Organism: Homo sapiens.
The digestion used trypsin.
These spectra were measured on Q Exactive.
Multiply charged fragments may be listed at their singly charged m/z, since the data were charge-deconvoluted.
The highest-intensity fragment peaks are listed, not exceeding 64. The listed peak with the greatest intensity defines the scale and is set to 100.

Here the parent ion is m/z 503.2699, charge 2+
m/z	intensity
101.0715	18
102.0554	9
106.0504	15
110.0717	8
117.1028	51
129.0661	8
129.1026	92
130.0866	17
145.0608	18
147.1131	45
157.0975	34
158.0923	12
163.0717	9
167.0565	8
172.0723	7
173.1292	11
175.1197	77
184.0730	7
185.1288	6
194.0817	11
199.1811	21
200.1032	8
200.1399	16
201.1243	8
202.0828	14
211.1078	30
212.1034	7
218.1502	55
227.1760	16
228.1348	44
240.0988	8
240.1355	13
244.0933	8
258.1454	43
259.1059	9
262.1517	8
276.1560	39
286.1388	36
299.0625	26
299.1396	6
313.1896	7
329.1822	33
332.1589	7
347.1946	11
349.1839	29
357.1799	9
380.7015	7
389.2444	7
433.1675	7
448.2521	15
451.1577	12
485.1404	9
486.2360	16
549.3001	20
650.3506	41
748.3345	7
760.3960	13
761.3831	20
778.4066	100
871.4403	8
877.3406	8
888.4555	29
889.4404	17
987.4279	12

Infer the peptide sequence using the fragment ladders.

For the precursor at m/z 503.2699 in charge state 2+, the neutral mass is 1004.525 Da.

We read the y series from the C-terminus, starting from water plus a proton (19.018):
y1 175.1197: +156.1019 = R
y2 262.1517: +87.0320 = S
y3 349.1839: +87.0322 = S
y4 448.2521: +99.0682 = V
y5 549.3001: +101.0480 = T
y6 650.3506: +101.0505 = T
y7 778.4066: +128.0560 = Q
Subtracting the last y ion from MH+: 227.13 = a mass that would fit A + R, or L/I + N, or Q + V

So far the sequence reads [227.13]QTTVSSR, with masses in place of the unread parts.

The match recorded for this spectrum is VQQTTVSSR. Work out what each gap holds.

227.13: VQ, 227.127 by calculation
Calculated mass 1004.525 Da; observed 1004.525 Da.

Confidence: confident
Fragment ions: {"101.0715": "imm. Q", "158.0923": "y1-NH3", "175.1197": "y1", "200.1399": "a2", "211.1078": "b2-NH3", "228.1348": "b2", "262.1517": "y2", "332.1589": "y3-NH3", "349.1839": "y3", "380.7015": "y7-H2O^2", "448.2521": "y4", "549.3001": "y5", "650.3506": "y6", "760.3960": "y7-H2O", "761.3831": "y7-NH3", "778.4066": "y7", "888.4555": "y8-H2O", "889.4404": "y8-NH3"}